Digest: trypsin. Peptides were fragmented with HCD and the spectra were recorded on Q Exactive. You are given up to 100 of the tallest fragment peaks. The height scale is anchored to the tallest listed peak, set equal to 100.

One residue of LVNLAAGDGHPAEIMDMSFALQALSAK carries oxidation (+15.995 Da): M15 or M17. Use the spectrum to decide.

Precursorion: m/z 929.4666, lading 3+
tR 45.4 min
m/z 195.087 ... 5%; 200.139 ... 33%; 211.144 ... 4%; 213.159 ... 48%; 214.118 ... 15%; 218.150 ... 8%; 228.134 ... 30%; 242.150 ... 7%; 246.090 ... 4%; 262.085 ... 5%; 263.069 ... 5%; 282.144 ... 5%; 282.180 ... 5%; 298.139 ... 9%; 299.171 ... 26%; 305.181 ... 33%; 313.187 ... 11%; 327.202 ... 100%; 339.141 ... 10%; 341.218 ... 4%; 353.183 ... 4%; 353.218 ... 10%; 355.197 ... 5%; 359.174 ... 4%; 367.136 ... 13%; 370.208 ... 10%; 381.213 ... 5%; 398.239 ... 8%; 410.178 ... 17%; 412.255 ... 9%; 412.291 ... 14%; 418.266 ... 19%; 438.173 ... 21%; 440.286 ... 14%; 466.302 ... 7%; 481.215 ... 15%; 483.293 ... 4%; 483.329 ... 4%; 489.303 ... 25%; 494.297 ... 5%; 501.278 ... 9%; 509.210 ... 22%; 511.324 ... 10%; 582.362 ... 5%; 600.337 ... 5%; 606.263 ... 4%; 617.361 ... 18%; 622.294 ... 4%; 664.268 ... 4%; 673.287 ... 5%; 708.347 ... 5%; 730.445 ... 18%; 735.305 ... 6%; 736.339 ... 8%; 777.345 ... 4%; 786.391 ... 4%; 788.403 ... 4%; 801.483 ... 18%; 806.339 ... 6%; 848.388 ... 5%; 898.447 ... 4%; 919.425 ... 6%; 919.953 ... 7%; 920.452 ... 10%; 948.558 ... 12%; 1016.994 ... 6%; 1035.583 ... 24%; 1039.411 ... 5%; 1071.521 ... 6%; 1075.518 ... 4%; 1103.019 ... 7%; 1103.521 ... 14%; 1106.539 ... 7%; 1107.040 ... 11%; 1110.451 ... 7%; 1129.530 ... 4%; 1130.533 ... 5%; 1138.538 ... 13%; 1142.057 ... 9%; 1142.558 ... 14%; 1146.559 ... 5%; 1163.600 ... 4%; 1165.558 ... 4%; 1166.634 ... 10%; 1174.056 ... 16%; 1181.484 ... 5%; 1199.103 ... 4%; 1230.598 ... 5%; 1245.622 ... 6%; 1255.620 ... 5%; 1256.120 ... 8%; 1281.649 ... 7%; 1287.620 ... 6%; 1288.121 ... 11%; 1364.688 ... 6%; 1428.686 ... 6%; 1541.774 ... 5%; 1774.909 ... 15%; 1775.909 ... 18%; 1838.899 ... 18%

The peptide is LVNLAAGDGHPAEIM[Oxidation]DMSFALQALSAK; the site is M15. The evidence from y11+ at 1166.634 and y12+ at 1281.649 fits M15 and not M17.

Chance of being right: 0.98
Fragment matches: y2+ at 218.150; y3+ at 305.181; y4+ at 418.266; y5+ at 489.303; y6+ at 617.361; y7+ at 730.445; y8+ at 801.483; y9+ at 948.558; y10+ at 1035.583; y11+ at 1166.634; y12+ at 1281.649; y13+ at 1428.686; y14+ at 1541.774; y17+ at 1838.899; y17++ at 919.953; y19++ at 1016.994; y21++ at 1103.019; y22++ at 1138.538; y23++ at 1174.056; y24++ at 1230.598; y25++ at 1287.620; b2+ at 213.159; b3+ at 327.202; b4+ at 440.286; b5+ at 511.324; b6+ at 582.362; b13+ at 1245.622; y2-H2O+ at 200.139; y6-NH3+ at 600.337; y13-CH4SO+ at 1364.688; y17-CH4SO+ at 1774.909; y22-CH4SO++ at 1106.539; y22-H2O++ at 1129.530; y23-CH4SO++ at 1142.057; y25-CH4SO++ at 1255.620; b5-NH3+ at 494.297; a4+ at 412.291; a5+ at 483.329; int GH at 195.087; int VN at 214.118; int NL at 228.134; int LQ at 242.150; int M[Oxidation]D at 263.069; int PAE at 298.139; int NLA at 299.171; int ALQ at 313.187; int GDGH at 367.136; int NLAA at 370.208; int VNLA at 398.239; int PAEIM[Oxidation]D at 673.287; y17++ isotope at 920.452; y21++ isotope at 1103.521; y22-CH4SO++ isotope at 1107.040; y23-CH4SO++ isotope at 1142.558; y25-CH4SO++ isotope at 1256.120; y25++ isotope at 1288.121; y17-CH4SO+ isotope at 1775.909